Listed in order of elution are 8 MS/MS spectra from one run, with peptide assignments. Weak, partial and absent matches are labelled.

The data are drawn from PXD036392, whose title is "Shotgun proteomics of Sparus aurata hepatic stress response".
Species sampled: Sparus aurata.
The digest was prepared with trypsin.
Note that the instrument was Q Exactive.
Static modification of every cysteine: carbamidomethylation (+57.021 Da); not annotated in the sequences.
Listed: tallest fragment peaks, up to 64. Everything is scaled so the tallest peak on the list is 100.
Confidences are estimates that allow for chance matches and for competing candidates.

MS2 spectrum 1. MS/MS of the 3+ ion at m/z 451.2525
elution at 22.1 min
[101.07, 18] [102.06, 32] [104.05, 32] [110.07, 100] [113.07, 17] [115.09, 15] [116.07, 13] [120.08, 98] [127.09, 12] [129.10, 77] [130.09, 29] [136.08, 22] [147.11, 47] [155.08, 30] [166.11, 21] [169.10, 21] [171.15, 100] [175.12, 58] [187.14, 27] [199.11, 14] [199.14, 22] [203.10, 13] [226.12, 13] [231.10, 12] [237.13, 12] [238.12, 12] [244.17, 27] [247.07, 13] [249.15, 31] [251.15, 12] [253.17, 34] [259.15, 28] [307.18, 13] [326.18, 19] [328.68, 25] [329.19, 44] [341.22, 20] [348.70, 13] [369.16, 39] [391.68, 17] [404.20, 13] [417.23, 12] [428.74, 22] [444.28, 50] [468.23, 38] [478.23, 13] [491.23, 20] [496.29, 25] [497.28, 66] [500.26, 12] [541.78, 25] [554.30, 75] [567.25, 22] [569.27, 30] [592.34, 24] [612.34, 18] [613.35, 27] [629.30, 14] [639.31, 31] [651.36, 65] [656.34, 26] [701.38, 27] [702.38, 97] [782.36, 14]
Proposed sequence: IRPEPLEGERR (90%)
Calculated mass: 1350.7368 Da; Cleavages seen: 5 of 10; Observed mass: 1350.736 Da
Ion assignments:
ion	m/z
y1	175.12
b2-NH3	253.17
immonium E	102.06
y4²⁺	259.15
y9²⁺	541.78
b4	496.29
y7²⁺	428.74
y2²⁺	166.11
y5-NH3	629.30
y4-NH3	500.26
b2-NH3²⁺	127.09

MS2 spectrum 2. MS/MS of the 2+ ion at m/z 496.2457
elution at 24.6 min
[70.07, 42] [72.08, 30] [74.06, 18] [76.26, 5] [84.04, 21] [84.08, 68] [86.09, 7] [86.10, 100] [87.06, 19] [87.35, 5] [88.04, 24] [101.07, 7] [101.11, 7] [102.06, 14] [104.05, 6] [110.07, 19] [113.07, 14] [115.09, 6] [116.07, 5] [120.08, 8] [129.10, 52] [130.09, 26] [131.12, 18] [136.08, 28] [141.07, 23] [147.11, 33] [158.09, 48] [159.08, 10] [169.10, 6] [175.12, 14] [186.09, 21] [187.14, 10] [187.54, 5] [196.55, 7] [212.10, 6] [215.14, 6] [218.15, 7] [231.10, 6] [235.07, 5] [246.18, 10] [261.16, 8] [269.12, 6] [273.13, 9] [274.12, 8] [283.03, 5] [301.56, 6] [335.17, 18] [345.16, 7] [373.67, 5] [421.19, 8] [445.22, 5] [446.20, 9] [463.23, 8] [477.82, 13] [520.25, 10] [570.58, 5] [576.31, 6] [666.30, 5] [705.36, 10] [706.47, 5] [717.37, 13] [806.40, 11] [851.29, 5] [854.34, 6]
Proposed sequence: NATEIQGMK (99%)
Calculated mass: 990.4804 Da; Cleavages seen: 6 of 8; Observed mass: 990.477 Da
Ion assignments:
ion	m/z
immonium L/I	86.10
immonium K-NH3	84.08
y1-H2O	129.10
a2	158.09
y1	147.11
y1-NH3	130.09
b2	186.09
immonium E-H2O	84.04
a1	87.06
y3	335.17
immonium T	74.06
immonium E	102.06
y7	806.40
y6	705.36
y4-NH3	446.20
y4	463.23
immonium Q	101.07
immonium K	101.11
immonium M	104.05
y5	576.31
b3-H2O	269.12

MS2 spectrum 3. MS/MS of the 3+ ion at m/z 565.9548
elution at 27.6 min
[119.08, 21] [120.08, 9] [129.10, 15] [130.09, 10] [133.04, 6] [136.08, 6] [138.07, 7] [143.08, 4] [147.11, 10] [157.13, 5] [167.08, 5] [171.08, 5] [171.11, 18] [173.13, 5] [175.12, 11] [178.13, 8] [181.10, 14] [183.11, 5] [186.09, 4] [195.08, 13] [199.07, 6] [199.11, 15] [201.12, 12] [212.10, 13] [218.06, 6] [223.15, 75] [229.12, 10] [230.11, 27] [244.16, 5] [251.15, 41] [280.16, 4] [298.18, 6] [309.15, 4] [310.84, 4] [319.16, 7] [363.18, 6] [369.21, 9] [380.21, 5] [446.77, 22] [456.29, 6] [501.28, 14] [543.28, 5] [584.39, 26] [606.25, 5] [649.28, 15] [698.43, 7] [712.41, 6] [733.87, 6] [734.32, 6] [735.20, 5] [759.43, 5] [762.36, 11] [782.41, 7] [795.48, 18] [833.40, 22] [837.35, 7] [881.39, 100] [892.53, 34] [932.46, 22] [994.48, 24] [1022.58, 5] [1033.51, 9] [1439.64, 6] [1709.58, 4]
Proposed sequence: TQVEGCEPPNPAIRK (90%)
Calculated mass: 1694.8410 Da; Cleavages seen: 6 of 14; Observed mass: 1694.843 Da
Ion assignments:
ion	m/z
y8	892.53
b2	230.11
y5	584.39
y8²⁺	446.77
y7	795.48
y1-H2O	129.10
b2-H2O	212.10
y1-NH3	130.09
y1	147.11
y6	698.43
immonium C(cam)	133.04
y13²⁺	733.87
internal-PPN	309.15

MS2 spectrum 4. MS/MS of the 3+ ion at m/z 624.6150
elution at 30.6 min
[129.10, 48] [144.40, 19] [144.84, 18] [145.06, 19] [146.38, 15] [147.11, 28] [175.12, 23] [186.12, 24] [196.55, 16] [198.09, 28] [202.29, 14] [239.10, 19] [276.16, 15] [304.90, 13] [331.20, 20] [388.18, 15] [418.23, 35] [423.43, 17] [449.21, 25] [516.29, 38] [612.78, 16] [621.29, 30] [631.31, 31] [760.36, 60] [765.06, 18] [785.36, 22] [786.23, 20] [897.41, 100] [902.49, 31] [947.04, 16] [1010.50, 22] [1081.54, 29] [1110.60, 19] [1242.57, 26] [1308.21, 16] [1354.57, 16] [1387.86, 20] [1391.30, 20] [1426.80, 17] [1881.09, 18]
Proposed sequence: GSASDNVCAIHEDAAQAR (99%)
Calculated mass: 1870.8228 Da; Cleavages seen: 10 of 17; Observed mass: 1870.823 Da
Ion assignments:
ion	m/z
y8	897.41
y7	760.36
y5	516.29
y6	631.31
y11²⁺	621.29
y10	1081.54
b3-H2O	198.09
y8²⁺	449.21
y1	175.12
y14²⁺	785.36
y9	1010.50
b2	145.06
y11-NH3²⁺	612.78

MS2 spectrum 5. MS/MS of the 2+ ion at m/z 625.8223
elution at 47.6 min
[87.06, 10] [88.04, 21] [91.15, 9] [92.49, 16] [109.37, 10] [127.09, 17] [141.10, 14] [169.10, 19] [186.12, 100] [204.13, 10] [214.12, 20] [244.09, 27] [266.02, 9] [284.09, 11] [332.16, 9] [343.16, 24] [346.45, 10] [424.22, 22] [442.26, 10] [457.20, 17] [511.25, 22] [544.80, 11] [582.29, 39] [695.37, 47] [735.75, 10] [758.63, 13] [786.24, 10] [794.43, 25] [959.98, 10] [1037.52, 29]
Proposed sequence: INDGGVYITGNK (90%)
Calculated mass: 1249.6303 Da; Cleavages seen: 3 of 11; Observed mass: 1249.630 Da
Ion assignments:
ion	m/z
y6	695.37
y7	794.43
b3	343.16
immonium D	88.04
b5	457.20
immonium N	87.06

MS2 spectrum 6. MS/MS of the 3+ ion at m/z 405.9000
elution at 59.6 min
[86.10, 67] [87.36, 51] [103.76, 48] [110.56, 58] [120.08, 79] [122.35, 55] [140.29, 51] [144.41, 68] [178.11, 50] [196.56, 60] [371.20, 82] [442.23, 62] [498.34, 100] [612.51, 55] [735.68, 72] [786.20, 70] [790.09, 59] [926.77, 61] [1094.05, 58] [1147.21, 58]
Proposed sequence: VRDFEAPLIR (60%)
Observed mass: 1214.678 Da
Ion assignments:
ion	m/z
y4	498.34
b3	371.20
b2-NH3²⁺	120.08
immonium L/I	86.10

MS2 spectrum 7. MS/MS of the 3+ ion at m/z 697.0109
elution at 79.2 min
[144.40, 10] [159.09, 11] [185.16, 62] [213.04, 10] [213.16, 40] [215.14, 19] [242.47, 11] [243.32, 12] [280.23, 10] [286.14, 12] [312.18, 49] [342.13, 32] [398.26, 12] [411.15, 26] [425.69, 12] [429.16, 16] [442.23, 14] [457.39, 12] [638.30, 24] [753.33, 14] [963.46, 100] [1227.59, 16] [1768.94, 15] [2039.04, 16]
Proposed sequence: LVVDGTPEDSIPLDNPDHR (90%)
Calculated mass: 2088.0124 Da; Cleavages seen: 5 of 18; Observed mass: 2088.011 Da
Ion assignments:
ion	m/z
y8	963.46
a2	185.16
y2	312.18
b2	213.16
internal-PED	342.13
y5	638.30
internal-PEDS	429.16
y6	753.33

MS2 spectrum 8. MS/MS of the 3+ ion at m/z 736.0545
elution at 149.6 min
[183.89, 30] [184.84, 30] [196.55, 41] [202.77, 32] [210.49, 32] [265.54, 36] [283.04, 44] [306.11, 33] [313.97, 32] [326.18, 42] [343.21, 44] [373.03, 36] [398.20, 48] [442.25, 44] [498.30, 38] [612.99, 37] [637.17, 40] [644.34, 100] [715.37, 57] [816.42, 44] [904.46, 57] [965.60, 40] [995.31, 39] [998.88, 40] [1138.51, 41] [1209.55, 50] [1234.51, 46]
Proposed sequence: SPNVVFASIVAAFSTATEAPAR (60%)
Observed mass: 2205.142 Da
Ion assignments:
ion	m/z
b6	644.34
b7	715.37
b4	398.20
y3	343.21
y8	816.42
y3-NH3	326.18